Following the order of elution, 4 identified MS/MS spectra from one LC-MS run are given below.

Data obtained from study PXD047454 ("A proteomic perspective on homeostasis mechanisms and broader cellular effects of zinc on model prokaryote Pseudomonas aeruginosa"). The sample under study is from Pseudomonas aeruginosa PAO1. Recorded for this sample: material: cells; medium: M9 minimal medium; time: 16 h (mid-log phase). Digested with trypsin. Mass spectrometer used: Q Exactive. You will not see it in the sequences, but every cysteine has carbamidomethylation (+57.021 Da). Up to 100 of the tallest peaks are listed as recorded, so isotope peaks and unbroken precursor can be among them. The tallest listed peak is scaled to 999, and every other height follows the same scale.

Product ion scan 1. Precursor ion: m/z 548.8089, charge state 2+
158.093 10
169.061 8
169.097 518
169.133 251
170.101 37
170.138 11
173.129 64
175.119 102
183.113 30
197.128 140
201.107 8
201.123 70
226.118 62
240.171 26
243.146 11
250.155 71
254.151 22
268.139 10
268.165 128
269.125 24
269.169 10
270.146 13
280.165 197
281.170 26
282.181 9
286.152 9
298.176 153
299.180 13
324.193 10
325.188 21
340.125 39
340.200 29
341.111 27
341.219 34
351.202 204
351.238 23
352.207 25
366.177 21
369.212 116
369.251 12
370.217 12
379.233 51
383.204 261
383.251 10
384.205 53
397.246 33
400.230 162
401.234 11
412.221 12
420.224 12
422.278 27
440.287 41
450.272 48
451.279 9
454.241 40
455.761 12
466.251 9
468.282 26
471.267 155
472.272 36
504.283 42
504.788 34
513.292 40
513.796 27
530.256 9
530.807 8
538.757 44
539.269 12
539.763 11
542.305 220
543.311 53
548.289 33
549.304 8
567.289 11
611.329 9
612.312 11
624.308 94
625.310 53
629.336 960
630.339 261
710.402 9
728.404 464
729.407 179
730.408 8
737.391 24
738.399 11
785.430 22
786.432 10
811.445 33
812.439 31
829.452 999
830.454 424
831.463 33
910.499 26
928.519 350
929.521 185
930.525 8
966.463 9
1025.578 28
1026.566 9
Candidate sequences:
1) APVTVSAAPQR - 0.99
Annotated peaks: 158.093 is y1-NH3 | 169.097 is b2 | 169.133 is int(PV-CO) | 170.101 is b2 13C | 170.138 is int(PV-CO) 13C | 173.129 is int(VT-CO) | 175.119 is y1 | 183.113 is int(VT-H2O) | 197.128 is int(PV) | 201.123 is int(VT) | 226.118 is int(PQ) | 240.171 is a3 | 250.155 is b3-H2O | 268.165 is b3 | 269.169 is b3 13C | 280.165 is int(PVT-H2O) | 281.170 is int(PVT-H2O) 13C | 286.152 is y2-NH3 | 298.176 is int(PVT) | 299.180 is int(PVT) 13C | 341.219 is a4 | 351.202 is b4-H2O | 352.207 is b4-H2O 13C | 369.212 is b4 | 370.217 is b4 13C | 383.204 is y3-NH3 | 384.205 is y3-NH3 13C | 397.246 is int(PVTV) | 400.230 is y3 | 401.234 is y3 13C | 440.287 is a5 | 450.272 is b5-H2O | 451.279 is b5-H2O 13C | 454.241 is y4-NH3 | 455.761 is y9-H2O(2+) | 468.282 is b5 | 471.267 is y4 | 472.272 is y4 13C | 504.283 is y10-H2O(2+) | 504.788 is y10-H2O(2+) 13C | 513.292 is y10(2+) | 513.796 is y10(2+) 13C | 542.305 is y5 | 543.311 is y5 13C | 611.329 is y6-H2O | 612.312 is y6-NH3 | 629.336 is y6 | 630.339 is y6 13C | 728.404 is y7 | 729.407 is y7 13C | 730.408 is y7 13C2 | 811.445 is y8-H2O | 829.452 is y8 | 830.454 is y8 13C | 831.463 is y8 13C2 | 928.519 is y9 | 929.521 is y9 13C | 930.525 is y9 13C2 | 1025.578 is y10
Likely interfering peptide: QGGDIGTQYR (2+, m/z 547.76): 567.289 is y4 | 624.308 is y5 | 737.391 is y6 | 966.463 is y9

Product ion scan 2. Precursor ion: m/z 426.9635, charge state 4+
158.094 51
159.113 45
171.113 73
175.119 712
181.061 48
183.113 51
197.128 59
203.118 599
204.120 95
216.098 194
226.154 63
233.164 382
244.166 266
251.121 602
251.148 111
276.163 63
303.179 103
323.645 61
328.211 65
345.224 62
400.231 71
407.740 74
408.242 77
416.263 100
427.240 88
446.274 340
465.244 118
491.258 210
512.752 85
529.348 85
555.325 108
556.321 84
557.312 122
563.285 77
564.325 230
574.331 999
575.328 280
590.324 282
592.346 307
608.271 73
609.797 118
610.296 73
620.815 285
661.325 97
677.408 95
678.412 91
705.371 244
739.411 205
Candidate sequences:
1) GLSQTSDDSHLNFKR - 0.90
Annotated peaks: 158.094 is y1-NH3 | 171.113 is b2 | 175.119 is y1 | 407.740 is y6(2+) | 408.242 is y6(2+) 13C | 564.325 is y4 | 609.797 is y10(2+) | 610.296 is y10(2+) 13C | 677.408 is y5

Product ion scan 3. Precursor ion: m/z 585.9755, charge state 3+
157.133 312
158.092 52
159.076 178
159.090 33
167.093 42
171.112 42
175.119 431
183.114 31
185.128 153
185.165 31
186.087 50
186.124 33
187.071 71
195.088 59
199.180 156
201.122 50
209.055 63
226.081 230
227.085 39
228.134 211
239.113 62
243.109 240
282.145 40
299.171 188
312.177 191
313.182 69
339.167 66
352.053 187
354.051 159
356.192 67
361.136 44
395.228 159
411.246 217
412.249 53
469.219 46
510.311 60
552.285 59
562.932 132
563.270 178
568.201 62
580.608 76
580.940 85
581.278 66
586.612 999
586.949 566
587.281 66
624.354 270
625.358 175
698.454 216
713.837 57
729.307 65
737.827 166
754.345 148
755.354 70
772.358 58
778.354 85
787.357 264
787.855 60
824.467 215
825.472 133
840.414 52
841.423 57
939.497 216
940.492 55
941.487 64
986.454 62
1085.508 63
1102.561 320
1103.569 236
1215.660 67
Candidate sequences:
1) NQLNALYDSLNVVHR - 0.99
Annotated peaks: 158.092 is y1-NH3 | 175.119 is y1 | 226.081 is b2-NH3 | 227.085 is b2-NH3 13C | 243.109 is b2 | 299.171 is int(LNA) | 312.177 is y2 | 313.182 is y2 13C | 339.167 is b3-NH3 | 356.192 is b3 | 411.246 is y3 | 412.249 is y3 13C | 510.311 is y4 | 624.354 is y5 | 625.358 is y5 13C | 824.467 is y7 | 825.472 is y7 13C | 939.497 is y8 | 1102.561 is y9 | 1103.569 is y9 13C

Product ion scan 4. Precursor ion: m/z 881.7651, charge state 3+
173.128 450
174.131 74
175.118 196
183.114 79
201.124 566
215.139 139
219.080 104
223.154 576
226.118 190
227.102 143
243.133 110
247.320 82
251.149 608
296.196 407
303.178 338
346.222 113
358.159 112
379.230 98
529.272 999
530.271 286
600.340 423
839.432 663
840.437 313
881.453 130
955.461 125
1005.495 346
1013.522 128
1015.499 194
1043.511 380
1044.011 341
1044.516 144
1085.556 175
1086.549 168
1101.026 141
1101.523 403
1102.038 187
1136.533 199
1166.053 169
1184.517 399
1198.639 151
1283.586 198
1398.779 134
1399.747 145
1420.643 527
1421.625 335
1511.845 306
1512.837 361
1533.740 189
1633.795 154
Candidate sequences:
1) LSLEDGPEAVVLHVDDDGPGVPEQR - 0.90
Annotated peaks: 173.128 is a2 | 174.131 is a2 13C | 175.118 is y1 | 183.114 is b2-H2O | 201.124 is b2 | 215.139 is int(LE-CO) | 223.154 is int(LH-CO) | 227.102 is int(PE) | 243.133 is int(LE) | 251.149 is int(LH) | 296.196 is b3-H2O | 303.178 is y2 | 358.159 is int(LED) | 529.272 is y4 | 530.271 is y4 13C | 839.432 is y8 | 840.437 is y8 13C | 1043.511 is y20(2+) | 1044.011 is y20(2+) 13C | 1044.516 is y20(2+) 13C2 | 1101.026 is y21(2+) | 1184.517 is y11 | 1283.586 is y12 | 1420.643 is y13 | 1533.740 is y14